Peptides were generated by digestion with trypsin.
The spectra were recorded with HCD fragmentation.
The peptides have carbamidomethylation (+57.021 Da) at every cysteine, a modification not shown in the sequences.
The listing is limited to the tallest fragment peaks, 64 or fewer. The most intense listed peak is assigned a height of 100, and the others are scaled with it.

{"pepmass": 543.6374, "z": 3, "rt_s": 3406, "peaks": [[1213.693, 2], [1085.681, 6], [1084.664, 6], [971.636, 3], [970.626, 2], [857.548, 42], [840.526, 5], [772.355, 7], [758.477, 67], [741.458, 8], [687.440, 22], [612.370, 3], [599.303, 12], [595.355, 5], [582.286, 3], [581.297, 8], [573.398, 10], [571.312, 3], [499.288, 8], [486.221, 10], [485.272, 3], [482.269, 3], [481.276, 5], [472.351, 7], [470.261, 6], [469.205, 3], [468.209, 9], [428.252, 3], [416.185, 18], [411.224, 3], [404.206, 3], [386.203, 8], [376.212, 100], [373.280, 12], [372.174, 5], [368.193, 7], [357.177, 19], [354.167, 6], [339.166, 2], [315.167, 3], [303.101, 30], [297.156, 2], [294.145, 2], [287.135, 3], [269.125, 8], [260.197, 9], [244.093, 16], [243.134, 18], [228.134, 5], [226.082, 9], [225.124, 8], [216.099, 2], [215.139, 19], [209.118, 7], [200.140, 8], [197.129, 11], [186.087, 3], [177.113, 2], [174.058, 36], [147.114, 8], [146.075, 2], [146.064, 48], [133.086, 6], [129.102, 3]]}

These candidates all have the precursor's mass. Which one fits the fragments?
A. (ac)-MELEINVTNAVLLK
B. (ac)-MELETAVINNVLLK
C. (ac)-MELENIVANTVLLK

The answer is C. Compare the matched b and y ions: 12 for A, 9 for B and 14 for C.

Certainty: near certain
Annotated peaks: y1 +K at 147.114, y2 +L at 260.197, y3 +L at 373.280, y4 +V at 472.351, y5 +T at 573.398, y6 +N at 687.440, y7 +A at 758.477, y8 +V at 857.548, y9 +I at 970.626, y10 +N at 1084.664, b1 +(ac)-M at 174.058, b2 +E at 303.101, b3 +L at 416.185, b6 +ENI at 772.355, y1-18 at 129.102, y8-17 at 840.526, a1 at 146.064, internal-AN at 186.087, internal-NI-28 at 200.140, internal-EL-28 at 215.139, internal-NT at 216.099, internal-EL-18 at 225.124, internal-EN-18 at 226.082, internal-NI at 228.134, internal-EL at 243.134, internal-EN at 244.093, internal-ANT-18 at 269.125, internal-ANT at 287.135, internal-NTV-18 at 297.156, internal-NTV at 315.167, internal-LEN-18 at 339.166, internal-ELE-18 at 354.167, internal-LEN at 357.177, internal-ELE at 372.174, internal-VANT at 386.203, internal-NTVL at 428.252, internal-LENI at 470.261, internal-ELEN at 486.221, y9 iso1 at 971.636